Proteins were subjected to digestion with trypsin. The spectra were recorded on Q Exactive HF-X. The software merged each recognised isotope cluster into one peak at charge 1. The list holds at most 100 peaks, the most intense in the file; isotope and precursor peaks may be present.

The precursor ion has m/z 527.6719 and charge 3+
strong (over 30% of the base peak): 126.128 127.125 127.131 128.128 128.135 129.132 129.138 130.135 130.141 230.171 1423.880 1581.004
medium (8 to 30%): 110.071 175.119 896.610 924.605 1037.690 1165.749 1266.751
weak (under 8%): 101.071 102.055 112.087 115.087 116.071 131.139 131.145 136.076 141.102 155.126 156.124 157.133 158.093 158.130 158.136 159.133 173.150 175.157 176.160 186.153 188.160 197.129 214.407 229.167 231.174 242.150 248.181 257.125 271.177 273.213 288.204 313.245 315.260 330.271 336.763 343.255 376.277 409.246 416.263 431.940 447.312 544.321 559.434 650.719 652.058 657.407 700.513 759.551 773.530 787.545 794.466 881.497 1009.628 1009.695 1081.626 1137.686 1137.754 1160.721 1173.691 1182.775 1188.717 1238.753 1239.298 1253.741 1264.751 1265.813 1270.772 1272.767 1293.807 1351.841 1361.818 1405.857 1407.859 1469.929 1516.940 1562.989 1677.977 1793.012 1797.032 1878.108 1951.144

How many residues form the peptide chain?
The peptide has 9 residues.

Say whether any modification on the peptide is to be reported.
Yes. The peptide carries the following: a TMT 6/10/11-plex tag on the N-terminus and a TMT 6/10/11-plex tag on K2.

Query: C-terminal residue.
Arginine, R.

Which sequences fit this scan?
[+229.1629]-IK[+229.1629]SHIQQLR
Estimated probability: 99%
Alternative assignments: nothing close

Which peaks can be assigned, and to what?
101.071 -> immonium Q | 110.071 -> immonium H | 112.087 -> immonium R-NH3 | 126.128 -> reporter | 127.125 -> reporter | 127.131 -> reporter | 128.128 -> reporter | 128.135 -> reporter | 129.132 -> reporter | 129.138 -> reporter | 130.135 -> reporter | 130.141 -> reporter | 131.139 -> reporter | 131.145 -> reporter | 158.093 -> y_1-NH3 | 175.119 -> y_1 | 230.171 -> whole tag | 231.174 -> whole tag+i | 271.177 -> y_2-NH3 | 288.204 -> y_2 | 315.260 -> a_1 | 343.255 -> b_1 | 416.263 -> y_3 | 544.321 -> y_4 | 657.407 -> y_5 | 700.513 -> b_2 | 759.551 -> a_3 | 787.545 -> b_3 | 794.466 -> y_6 | 881.497 -> y_7 | 896.610 -> a_4 | 924.605 -> b_4 | 1009.695 -> a_5 | 1037.690 -> b_5 | 1137.754 -> a_6 | 1165.749 -> b_6 | 1238.753 -> y_8 | 1265.813 -> a_7 | 1293.807 -> b_7 | 1581.004 -> prec

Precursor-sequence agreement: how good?
Theoretical m/z 527.6715; mass error +0.7 ppm.